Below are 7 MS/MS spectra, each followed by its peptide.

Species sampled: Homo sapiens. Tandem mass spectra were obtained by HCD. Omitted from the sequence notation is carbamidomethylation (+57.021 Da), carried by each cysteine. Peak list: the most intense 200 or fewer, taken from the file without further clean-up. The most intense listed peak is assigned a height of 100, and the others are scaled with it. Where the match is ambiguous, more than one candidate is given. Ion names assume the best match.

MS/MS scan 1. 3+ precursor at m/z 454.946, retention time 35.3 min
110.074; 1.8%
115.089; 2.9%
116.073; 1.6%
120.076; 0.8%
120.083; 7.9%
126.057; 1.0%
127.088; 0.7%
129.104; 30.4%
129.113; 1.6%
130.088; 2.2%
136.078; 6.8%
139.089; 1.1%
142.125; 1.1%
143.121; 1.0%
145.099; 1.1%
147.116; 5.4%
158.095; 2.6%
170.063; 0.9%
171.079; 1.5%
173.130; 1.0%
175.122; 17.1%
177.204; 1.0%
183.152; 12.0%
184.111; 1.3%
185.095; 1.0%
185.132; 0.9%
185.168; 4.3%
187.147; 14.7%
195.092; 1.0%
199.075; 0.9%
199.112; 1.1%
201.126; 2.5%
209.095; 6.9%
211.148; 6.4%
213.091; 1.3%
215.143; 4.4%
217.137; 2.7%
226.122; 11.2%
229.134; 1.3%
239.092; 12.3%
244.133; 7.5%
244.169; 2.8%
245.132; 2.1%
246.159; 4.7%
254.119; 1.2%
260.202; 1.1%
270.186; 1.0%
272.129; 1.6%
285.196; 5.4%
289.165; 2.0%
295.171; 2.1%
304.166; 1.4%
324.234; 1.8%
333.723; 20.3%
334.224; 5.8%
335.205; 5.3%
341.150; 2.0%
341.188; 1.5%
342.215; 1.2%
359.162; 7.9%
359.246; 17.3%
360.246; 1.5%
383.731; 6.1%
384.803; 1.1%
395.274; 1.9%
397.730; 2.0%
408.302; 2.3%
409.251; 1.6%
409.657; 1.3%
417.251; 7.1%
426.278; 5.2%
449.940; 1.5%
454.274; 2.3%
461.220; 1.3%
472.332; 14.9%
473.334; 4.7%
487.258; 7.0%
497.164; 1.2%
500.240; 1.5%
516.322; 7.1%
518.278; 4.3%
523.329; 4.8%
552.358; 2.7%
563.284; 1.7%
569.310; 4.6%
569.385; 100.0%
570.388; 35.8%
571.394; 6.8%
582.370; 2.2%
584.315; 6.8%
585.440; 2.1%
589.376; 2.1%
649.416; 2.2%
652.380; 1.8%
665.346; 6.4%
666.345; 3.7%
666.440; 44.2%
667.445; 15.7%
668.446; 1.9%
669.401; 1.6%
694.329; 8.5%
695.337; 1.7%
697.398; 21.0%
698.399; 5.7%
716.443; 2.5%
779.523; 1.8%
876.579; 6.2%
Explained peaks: 175.122 y1 +R | 246.159 y2 +A | 359.246 y3 +L | 472.332 y4 +L | 569.385 y5 +P | 285.196 y5^2+ | 666.440 y6 +P | 333.723 y6^2+ | 779.523 y7 +L | 876.579 y8 +P | 244.133 b2 +DK | 359.162 b3 +D | 487.258 b4 +K | 584.315 b5 +P | 697.398 b6 +L | 397.730 b7^2+ +P | 158.095 y1-NH3 | 229.134 y2-NH3 | 342.215 y3-NH3 | 552.358 y5-NH3 | 649.416 y6-NH3 | 226.122 b2-H2O | 341.150 b3-H2O | 171.079 b3-H2O^2+ | 669.401 a6 | 183.152 internal-PL-CO | 185.132 internal-LA | 211.148 internal-PL | 324.234 internal-PLL | 341.188 internal-DKP | 395.274 internal-PLLA | 454.274 internal-DKPL | 334.224 y6^2+ isotope | 360.246 y3 isotope | 473.334 y4 isotope | 570.388 y5 isotope | 571.394 y5 2nd isotope | 667.445 y6 isotope | 668.446 y6 2nd isotope | 698.399 b6 isotope
Peptide call: DKDKPLPPLLAR
Assignment confidence: 99%
Explained intensity: 64%; Bonds covered: 10 of 11; Source protein: Chromodomain-helicase-DNA-binding protein 4 (CHD4, Q14839); Measured neutral mass: 1361.816 Da

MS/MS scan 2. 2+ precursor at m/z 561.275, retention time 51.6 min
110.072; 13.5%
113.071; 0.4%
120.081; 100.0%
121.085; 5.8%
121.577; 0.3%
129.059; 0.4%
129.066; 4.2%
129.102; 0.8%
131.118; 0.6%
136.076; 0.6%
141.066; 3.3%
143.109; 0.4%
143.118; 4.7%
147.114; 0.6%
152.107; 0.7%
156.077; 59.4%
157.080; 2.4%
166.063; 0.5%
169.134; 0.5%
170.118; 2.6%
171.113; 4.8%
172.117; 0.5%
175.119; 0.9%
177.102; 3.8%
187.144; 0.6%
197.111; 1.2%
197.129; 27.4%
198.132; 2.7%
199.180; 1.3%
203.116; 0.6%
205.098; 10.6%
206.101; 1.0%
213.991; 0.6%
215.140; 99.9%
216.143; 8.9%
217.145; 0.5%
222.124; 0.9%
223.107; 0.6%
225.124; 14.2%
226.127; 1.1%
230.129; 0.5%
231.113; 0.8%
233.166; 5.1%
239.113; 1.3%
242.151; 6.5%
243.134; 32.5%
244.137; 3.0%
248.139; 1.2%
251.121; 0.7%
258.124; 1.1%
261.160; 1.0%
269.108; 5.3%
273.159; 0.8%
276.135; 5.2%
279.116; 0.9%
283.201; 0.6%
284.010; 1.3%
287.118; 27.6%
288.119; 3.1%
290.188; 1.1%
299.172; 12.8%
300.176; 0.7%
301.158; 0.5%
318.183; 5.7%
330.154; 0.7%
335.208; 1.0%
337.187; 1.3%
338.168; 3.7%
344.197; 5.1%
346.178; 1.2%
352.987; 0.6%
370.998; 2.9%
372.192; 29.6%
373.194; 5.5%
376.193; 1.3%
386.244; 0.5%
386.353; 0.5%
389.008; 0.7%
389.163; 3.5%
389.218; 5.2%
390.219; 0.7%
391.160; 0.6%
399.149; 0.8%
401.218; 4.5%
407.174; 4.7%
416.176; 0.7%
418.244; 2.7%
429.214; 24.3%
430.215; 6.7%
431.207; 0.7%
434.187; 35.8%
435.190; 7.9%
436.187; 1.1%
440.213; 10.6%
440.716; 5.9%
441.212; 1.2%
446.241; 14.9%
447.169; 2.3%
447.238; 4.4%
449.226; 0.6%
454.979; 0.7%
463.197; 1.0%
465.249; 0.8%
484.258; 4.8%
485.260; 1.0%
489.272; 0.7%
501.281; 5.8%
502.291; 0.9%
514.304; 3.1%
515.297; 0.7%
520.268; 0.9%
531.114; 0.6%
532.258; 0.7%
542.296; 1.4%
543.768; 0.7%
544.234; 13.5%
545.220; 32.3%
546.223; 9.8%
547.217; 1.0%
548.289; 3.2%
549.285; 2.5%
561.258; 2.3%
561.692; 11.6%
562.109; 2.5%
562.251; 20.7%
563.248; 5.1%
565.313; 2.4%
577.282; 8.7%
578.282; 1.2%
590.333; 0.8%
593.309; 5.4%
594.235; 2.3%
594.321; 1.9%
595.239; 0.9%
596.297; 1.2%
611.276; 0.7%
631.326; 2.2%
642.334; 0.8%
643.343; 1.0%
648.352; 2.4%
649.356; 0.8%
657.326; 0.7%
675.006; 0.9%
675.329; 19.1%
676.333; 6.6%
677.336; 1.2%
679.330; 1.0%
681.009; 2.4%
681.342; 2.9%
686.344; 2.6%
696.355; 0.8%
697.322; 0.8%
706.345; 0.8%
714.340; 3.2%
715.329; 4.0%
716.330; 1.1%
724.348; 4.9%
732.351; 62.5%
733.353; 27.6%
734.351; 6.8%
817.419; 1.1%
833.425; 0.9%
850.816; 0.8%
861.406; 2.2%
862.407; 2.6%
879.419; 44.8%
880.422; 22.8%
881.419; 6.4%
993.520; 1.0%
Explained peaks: 156.077 y1 +H | 287.118 y2 +M | 434.187 y3 +F | 675.329 y5 +LQ | 338.168 y5^2+ | 732.351 y6 +G | 879.419 y7 +F | 440.213 y7^2+ | 243.134 b2 +EL | 269.108 y2-H2O | 416.176 y3-H2O | 544.234 y4-H2O | 545.220 y4-NH3 | 715.329 y6-NH3 | 225.124 b2-H2O | 372.192 b3-H2O | 429.214 b4-H2O | 542.296 b5-H2O | 817.419 b7-H2O | 215.140 a2 | 143.118 internal-GL-CO | 171.113 internal-GL | 177.102 internal-FG-CO | 205.098 internal-FG | 233.166 internal-LF-CO | 242.151 internal-LQ | 248.139 internal-QF-CO | 251.121 internal-FM-CO | 261.160 internal-LF | 276.135 internal-QF | 279.116 internal-FM | 299.172 internal-GLQ | 318.183 internal-LFG | 389.218 internal-LQF | 407.174 internal-QFM | 446.241 internal-FGLQ | 110.072 H immonium | 120.081 F immonium | 121.085 F immonium isotope | 157.080 y1 isotope | 172.117 internal-GL isotope | 206.101 internal-FG isotope | 216.143 a2 isotope | 217.145 a2 2nd isotope | 226.127 b2-H2O isotope | 244.137 b2 isotope | 288.119 y2 isotope | 300.176 internal-GLQ isotope | 373.194 b3-H2O isotope | 390.219 internal-LQF isotope | 430.215 b4-H2O isotope | 435.190 y3 isotope | 440.716 y7^2+ isotope | 546.223 y4-NH3 isotope | 676.333 y5 isotope | 677.336 y5 2nd isotope | 716.330 y6-NH3 isotope | 733.353 y6 isotope | 734.351 y6 2nd isotope | 880.422 y7 isotope | 881.419 y7 2nd isotope
Peptide call: ELFGLQFMH
Assignment confidence: 99%
Explained intensity: 79%; Bonds covered: 6 of 8; Source protein: Leucine-rich repeat-containing protein 39 (LRRC39, Q96DD0); Measured neutral mass: 1120.535 Da

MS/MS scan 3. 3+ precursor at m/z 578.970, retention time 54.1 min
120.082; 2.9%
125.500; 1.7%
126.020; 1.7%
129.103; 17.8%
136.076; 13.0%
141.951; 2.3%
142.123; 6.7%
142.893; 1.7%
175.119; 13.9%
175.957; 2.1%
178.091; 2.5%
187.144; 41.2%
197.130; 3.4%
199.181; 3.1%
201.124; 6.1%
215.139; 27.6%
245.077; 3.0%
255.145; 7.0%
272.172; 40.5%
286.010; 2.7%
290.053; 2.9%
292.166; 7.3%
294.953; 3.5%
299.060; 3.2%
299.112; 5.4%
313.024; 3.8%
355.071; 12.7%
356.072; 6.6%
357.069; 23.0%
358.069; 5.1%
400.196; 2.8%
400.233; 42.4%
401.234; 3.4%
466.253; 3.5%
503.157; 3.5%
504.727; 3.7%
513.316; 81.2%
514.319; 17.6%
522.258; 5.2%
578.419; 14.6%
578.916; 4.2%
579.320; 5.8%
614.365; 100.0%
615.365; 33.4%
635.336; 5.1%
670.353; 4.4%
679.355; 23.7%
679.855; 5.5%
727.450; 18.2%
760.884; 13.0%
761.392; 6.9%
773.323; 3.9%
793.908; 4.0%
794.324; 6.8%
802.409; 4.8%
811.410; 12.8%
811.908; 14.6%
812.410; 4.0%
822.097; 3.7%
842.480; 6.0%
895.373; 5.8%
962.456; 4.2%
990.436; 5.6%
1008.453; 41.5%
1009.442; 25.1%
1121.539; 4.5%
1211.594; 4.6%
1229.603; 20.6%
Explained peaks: 175.119 y1 +R | 272.172 y2 +P | 400.233 y3 +Q | 513.316 y4 +L | 614.365 y5 +T | 727.450 y6 +L | 842.480 y7 +D | 1229.603 y10 +EEE | 679.355 y11^2+ +K | 760.884 y12^2+ +Y | 811.410 y13^2+ +T | 215.139 b2 +IT | 635.336 b5 +YKE | 1008.453 b8 +EED | 504.727 b8^2+ | 1121.539 b9 +L | 255.145 y2-NH3 | 1211.594 y10-H2O | 670.353 y11-H2O^2+ | 802.409 y13-H2O^2+ | 197.130 b2-H2O | 990.436 b8-H2O | 187.144 a2 | 245.077 internal-ED | 292.166 internal-YK | 522.258 internal-TYKE | 136.076 Y immonium | 401.234 y3 isotope | 514.319 y4 isotope | 615.365 y5 isotope | 679.855 y11^2+ isotope | 761.392 y12^2+ isotope | 811.908 y13^2+ isotope | 812.410 y13^2+ 2nd isotope
Peptide call: ITYKEEEDLTLQPR
Assignment confidence: 99%
Explained intensity: 76%; Bonds covered: 12 of 13; Source protein: Ornithine decarboxylase antizyme 3 (OAZ3, Q9UMX2); Measured neutral mass: 1733.888 Da

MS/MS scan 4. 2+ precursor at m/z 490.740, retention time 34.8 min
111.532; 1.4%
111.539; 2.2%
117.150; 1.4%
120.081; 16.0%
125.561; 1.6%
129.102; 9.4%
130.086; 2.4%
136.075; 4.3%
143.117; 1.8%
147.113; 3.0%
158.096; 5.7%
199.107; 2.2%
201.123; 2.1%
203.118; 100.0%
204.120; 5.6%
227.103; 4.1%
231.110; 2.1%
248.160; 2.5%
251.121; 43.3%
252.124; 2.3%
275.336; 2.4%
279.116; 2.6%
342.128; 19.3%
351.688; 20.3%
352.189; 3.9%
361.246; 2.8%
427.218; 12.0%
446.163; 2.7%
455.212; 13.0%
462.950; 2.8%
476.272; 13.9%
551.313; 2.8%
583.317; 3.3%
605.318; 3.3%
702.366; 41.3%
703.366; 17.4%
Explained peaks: 147.113 y1 +K | 248.160 y2 +T | 361.246 y3 +I | 476.272 y4 +D | 605.318 y5 +E | 702.366 y6 +P | 351.688 y6^2+ | 279.116 b2 +FM | 129.102 y1-H2O | 130.086 y1-NH3 | 251.121 a2 | 199.107 internal-PE-CO | 227.103 internal-PE | 342.128 internal-PED | 455.212 internal-PEDI | 120.081 F immonium | 252.124 a2 isotope | 352.189 y6^2+ isotope | 703.366 y6 isotope
Peptide call: FMPEDITK
Assignment confidence: 99%
Explained intensity: 59%; Bonds covered: 6 of 7; Source protein: Lipid droplet-regulating VLDL assembly factor AUP1 (AUP1, Q9Y679); Measured neutral mass: 979.465 Da

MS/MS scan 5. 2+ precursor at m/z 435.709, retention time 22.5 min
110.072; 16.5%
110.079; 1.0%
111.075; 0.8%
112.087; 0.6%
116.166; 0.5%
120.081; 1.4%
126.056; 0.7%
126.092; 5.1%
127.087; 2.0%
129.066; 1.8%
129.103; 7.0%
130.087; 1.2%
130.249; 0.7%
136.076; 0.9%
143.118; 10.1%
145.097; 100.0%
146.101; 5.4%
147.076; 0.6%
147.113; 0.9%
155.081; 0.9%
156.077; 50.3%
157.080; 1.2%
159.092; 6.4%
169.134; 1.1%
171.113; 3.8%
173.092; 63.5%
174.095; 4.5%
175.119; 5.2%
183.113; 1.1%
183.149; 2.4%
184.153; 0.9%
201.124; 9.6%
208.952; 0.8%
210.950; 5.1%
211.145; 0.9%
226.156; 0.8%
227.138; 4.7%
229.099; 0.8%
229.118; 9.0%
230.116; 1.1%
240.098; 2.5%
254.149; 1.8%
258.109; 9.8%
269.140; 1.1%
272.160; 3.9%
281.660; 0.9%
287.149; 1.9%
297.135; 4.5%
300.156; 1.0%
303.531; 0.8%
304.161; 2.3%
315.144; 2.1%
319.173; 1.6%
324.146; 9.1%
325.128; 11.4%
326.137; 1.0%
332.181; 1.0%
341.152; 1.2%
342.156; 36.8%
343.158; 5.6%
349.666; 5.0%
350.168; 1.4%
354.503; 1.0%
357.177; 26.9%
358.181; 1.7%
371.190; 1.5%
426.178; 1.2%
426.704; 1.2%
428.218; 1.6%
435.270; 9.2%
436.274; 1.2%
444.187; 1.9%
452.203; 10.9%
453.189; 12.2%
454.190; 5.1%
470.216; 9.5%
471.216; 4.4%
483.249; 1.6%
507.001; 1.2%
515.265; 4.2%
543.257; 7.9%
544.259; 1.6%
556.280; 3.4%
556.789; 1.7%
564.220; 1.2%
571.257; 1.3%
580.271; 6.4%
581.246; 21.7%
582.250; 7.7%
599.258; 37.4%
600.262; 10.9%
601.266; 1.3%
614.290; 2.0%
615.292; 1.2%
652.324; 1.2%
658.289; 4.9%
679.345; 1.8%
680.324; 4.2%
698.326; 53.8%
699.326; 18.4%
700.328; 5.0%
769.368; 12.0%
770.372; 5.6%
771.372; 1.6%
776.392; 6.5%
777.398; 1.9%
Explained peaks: 156.077 y1 +H | 342.156 y2 +W | 470.216 y3 +Q | 599.258 y4 +E | 698.326 y5 +V | 349.666 y5^2+ | 769.368 y6 +A | 173.092 b2 +TA | 272.160 b3 +V | 324.146 y2-H2O | 452.203 y3-H2O | 453.189 y3-NH3 | 581.246 y4-H2O | 341.152 y5-NH3^2+ | 155.081 b2-H2O | 254.149 b3-H2O | 145.097 a2 | 426.704 precursor-H2O^2+ | 143.118 internal-AV-CO | 171.113 internal-AV | 201.124 internal-VE-CO | 229.118 internal-VE | 240.098 internal-EQ-H2O | 258.109 internal-EQ | 287.149 internal-QW-CO | 300.156 internal-AVE | 315.144 internal-QW | 357.177 internal-VEQ | 426.178 internal-EQW-H2O | 444.187 internal-EQW | 543.257 internal-VEQW | 110.072 H immonium | 159.092 W immonium | 111.075 H immonium isotope | 146.101 a2 isotope | 157.080 y1 isotope | 174.095 b2 isotope | 343.158 y2 isotope | 350.168 y5^2+ isotope | 358.181 internal-VEQ isotope | 454.190 y3-NH3 isotope | 471.216 y3 isotope | 544.259 internal-VEQW isotope | 582.250 y4-H2O isotope | 600.262 y4 isotope | 601.266 y4 2nd isotope | 699.326 y5 isotope | 700.328 y5 2nd isotope | 770.372 y6 isotope | 771.372 y6 2nd isotope
Peptide call: TAVEQWH
Assignment confidence: 99%
Explained intensity: 82%; Bonds covered: 6 of 6; Source protein: Synaptotagmin-17 (SYT17, Q9BSW7); Measured neutral mass: 869.403 Da

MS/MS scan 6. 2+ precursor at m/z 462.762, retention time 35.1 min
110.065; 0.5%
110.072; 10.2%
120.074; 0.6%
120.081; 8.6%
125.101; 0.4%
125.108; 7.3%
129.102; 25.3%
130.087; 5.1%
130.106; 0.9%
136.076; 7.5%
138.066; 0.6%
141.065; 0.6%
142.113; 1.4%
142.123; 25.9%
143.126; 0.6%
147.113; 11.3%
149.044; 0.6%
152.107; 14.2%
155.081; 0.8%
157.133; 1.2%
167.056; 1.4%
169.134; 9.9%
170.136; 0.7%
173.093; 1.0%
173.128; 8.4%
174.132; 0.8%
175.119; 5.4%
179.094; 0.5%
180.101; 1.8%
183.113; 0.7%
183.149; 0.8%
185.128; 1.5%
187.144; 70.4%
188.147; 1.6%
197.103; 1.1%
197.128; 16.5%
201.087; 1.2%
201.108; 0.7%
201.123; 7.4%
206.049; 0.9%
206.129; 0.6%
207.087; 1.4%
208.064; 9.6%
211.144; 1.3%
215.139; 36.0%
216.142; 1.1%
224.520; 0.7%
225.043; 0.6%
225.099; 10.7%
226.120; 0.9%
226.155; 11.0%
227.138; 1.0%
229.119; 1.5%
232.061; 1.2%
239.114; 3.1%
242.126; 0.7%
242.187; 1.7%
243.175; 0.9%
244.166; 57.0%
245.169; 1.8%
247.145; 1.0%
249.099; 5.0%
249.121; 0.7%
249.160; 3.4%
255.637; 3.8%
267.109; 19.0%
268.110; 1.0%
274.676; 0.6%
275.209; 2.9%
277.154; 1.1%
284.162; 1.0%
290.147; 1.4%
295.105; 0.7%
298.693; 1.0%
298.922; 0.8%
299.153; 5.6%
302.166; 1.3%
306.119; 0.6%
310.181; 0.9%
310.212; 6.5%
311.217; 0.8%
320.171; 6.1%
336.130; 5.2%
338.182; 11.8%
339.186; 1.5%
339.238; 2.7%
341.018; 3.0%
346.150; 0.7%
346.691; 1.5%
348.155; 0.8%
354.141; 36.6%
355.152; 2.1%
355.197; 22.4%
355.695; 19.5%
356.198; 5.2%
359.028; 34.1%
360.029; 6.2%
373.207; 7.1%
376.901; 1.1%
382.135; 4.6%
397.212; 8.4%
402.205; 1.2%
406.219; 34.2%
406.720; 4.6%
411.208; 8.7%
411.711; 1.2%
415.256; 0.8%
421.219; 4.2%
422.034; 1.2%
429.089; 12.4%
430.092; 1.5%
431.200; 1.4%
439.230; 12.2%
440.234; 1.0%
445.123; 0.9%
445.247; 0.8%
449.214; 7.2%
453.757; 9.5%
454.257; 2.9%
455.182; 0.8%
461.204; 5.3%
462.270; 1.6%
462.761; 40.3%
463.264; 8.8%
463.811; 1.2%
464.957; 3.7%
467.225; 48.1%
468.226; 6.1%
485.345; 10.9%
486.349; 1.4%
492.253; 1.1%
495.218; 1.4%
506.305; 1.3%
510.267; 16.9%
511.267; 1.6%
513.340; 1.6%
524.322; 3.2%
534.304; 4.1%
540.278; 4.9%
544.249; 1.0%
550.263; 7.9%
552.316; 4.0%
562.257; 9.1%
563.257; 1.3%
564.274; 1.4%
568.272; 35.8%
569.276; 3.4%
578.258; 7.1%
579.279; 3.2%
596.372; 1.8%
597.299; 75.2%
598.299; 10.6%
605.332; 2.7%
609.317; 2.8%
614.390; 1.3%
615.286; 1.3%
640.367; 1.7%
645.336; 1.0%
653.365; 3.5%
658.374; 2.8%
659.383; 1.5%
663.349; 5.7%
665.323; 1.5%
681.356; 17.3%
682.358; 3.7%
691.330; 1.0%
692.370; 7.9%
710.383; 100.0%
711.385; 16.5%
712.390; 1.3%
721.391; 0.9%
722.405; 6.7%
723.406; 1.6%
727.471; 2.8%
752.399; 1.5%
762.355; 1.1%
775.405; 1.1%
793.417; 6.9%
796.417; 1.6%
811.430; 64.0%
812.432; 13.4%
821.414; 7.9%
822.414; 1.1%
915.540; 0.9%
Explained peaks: 147.113 y1 +K | 244.166 y2 +P | 373.207 y3 +E | 510.267 y4 +H | 255.637 y4^2+ | 597.299 y5 +S | 299.153 y5^2+ | 710.383 y6 +L | 811.430 y7 +T | 406.219 y7^2+ | 215.139 b2 +LT | 415.256 b4 +LS | 552.316 b5 +H | 681.356 b6 +E | 129.102 y1-H2O | 130.087 y1-NH3 | 226.155 y2-H2O | 227.138 y2-NH3 | 355.197 y3-H2O | 492.253 y4-H2O | 290.147 y5-H2O^2+ | 692.370 y6-H2O | 346.691 y6-H2O^2+ | 793.417 y7-H2O | 397.212 y7-H2O^2+ | 197.128 b2-H2O | 310.212 b3-H2O | 534.304 b5-H2O | 663.349 b6-H2O | 187.144 a2 | 524.322 a5 | 653.365 a6 | 453.757 precursor-H2O^2+ | 462.761 precursor^2+ | 173.128 internal-LS-CO | 183.113 internal-LS-H2O | 197.103 internal-SH-CO | 201.123 internal-LS | 207.087 internal-SH-H2O | 225.099 internal-SH | 239.114 internal-HE-CO | 249.099 internal-HE-H2O | 267.109 internal-HE | 320.171 internal-LSH-H2O | 336.130 internal-SHE-H2O | 338.182 internal-LSH | 354.141 internal-SHE | 439.230 internal-TLSH | 467.225 internal-LSHE | 110.072 H immonium | 130.106 y1-H2O isotope | 174.132 internal-LS-CO isotope | 188.147 a2 isotope | 216.142 b2 isotope | 245.169 y2 isotope | 268.110 internal-HE isotope | 311.217 b3-H2O isotope | 339.186 internal-LSH isotope | 356.198 y3-H2O isotope | 406.720 y7^2+ isotope | 440.234 internal-TLSH isotope | 454.257 precursor-H2O^2+ isotope | 463.264 precursor^2+ isotope | 468.226 internal-LSHE isotope | 511.267 y4 isotope | 598.299 y5 isotope | 682.358 b6 isotope | 711.385 y6 isotope | 712.390 y6 2nd isotope | 812.432 y7 isotope
Peptide call: LTLSHEPK
Assignment confidence: 99%
Explained intensity: 71%; Bonds covered: 7 of 7; Source protein: E3 ubiquitin-protein ligase HUWE1 (HUWE1, Q7Z6Z7); Measured neutral mass: 923.509 Da

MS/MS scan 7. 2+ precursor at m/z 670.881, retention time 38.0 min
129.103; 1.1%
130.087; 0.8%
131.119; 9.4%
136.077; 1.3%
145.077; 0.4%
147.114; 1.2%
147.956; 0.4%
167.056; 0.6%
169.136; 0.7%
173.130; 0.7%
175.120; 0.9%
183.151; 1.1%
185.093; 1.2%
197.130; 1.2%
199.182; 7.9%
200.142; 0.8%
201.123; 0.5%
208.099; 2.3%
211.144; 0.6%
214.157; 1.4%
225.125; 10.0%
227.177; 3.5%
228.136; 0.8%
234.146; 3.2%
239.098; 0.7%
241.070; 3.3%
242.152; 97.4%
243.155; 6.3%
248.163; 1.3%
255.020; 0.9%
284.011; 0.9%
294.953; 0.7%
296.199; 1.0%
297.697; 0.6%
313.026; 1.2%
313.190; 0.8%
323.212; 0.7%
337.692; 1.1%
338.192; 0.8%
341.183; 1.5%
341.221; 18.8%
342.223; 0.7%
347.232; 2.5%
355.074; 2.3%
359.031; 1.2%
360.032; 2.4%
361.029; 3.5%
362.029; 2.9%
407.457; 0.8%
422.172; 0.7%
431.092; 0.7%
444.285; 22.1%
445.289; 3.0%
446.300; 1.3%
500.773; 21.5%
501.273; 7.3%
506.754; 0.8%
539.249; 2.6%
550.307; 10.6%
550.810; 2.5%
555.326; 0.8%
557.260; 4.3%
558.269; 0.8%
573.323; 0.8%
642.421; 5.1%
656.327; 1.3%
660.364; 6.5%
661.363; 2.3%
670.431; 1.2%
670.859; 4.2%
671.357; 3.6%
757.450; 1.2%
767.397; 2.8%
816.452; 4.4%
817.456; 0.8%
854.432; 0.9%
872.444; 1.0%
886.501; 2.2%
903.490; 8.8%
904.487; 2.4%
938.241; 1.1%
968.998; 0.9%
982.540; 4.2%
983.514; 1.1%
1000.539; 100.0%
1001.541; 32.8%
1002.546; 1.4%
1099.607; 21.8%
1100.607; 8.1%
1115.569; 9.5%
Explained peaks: 147.114 y1 +K | 234.146 y2 +S | 347.232 y3 +I | 444.285 y4 +P | 660.364 y6 +SE | 816.452 y8 +GV | 903.490 y9 +S | 1000.539 y10 +P | 500.773 y10^2+ | 1099.607 y11 +V | 550.307 y11^2+ | 242.152 b2 +LQ | 341.221 b3 +V | 129.103 y1-H2O | 130.087 y1-NH3 | 983.514 y10-NH3 | 225.125 b2-NH3 | 323.212 b3-H2O | 214.157 a2 | 169.136 internal-VP-CO | 173.130 internal-IS-CO | 183.151 internal-PI-CO | 185.093 internal-PS | 197.130 internal-VP | 200.142 internal-QV-CO | 201.123 internal-IS | 211.144 internal-PI | 228.136 internal-QV | 341.183 internal-VPSG | 557.260 internal-PSGVSE | 243.155 b2 isotope | 342.223 b3 isotope | 445.289 y4 isotope | 501.273 y10^2+ isotope | 550.810 y11^2+ isotope | 558.269 internal-PSGVSE isotope | 661.363 y6 isotope | 817.456 y8 isotope | 904.487 y9 isotope | 1001.541 y10 isotope | 1002.546 y10 2nd isotope | 1100.607 y11 isotope
Peptide call: LQVPSGVSEPISK
Assignment confidence: 99%
Explained intensity: 81%; Bonds covered: 9 of 12; Source protein: Synaptotagmin-16 (SYT16, Q17RD7); Measured neutral mass: 1339.747 Da